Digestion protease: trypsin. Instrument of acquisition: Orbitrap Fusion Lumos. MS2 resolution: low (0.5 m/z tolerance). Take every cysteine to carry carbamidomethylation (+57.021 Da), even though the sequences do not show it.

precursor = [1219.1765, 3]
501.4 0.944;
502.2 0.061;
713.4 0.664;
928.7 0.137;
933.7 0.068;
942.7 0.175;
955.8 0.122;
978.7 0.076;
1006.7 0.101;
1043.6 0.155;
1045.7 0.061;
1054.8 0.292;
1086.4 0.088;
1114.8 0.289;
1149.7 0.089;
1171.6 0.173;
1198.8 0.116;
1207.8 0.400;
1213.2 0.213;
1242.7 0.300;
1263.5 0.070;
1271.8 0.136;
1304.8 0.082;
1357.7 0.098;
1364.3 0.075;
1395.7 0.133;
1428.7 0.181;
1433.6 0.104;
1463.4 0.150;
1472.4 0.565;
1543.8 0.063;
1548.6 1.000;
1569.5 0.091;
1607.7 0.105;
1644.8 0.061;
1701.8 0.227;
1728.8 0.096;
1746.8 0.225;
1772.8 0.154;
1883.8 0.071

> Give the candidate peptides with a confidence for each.
#1 (ac)-SGVDEGDETDRTEDPTHAGTDADAGANTDPDPQTR, very high, 99%

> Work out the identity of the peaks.
501.4,y4
713.4,y6
933.7,b17-H2O²⁺
942.7,b17²⁺ or y27³⁺
955.8,y19²⁺
1006.7,b19²⁺
1043.6,y9
1045.7,y21-H2O²⁺
1054.8,y21²⁺
1114.8,b21²⁺ or y10
1171.6,y11
1198.8,b23-H2O²⁺
1207.8,b23²⁺
1213.2,precursor-H2O³⁺
1242.7,y12
1271.8,b25²⁺
1357.7,y13
1364.3,b27²⁺
1428.7,y14
1433.6,b13
1463.4,b29-H2O²⁺
1472.4,b29²⁺
1543.8,y15
1548.6,b14
1569.5,b31-H2O²⁺ or b31-NH3²⁺
1644.8,y16
1701.8,y17
1728.8,b16-H2O
1746.8,b16
1772.8,y18
1883.8,b17